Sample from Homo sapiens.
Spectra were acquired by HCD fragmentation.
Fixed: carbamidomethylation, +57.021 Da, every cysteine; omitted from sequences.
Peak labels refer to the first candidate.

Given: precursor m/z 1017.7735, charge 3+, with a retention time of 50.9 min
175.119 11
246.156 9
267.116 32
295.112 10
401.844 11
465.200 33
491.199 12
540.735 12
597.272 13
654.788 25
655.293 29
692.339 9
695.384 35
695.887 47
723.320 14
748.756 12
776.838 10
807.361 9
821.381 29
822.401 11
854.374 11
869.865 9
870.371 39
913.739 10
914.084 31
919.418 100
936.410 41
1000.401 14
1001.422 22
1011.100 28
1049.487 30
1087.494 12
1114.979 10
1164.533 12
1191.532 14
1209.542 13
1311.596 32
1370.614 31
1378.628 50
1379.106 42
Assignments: y1 +R 175.12, y2 +A 246.16, y6 692.34, y7 +E 821.38, y8 +D 936.41, y9 +L 1049.49, y10 +D 1164.53, y11 +F 1311.60, y21 2+ 1209.54, y24 2+ +PQN 1379.11, b2 +MY 295.11, a2 267.12
Candidate peptides: {"MYPQNPDHVLDQ[Deamidated]DGEFDLDETMDVAR": "60%", "MYPQNPDHVLDQDGEFDLDETMDVAR isolated at M+1": "10%", "MYPQN[Deamidated]PDHVLDQDGEFDLDETMDVAR": "10%", "MYPQ[Deamidated]NPDHVLDQDGEFDLDETMDVAR": "10%"}
Organism: Homo sapiens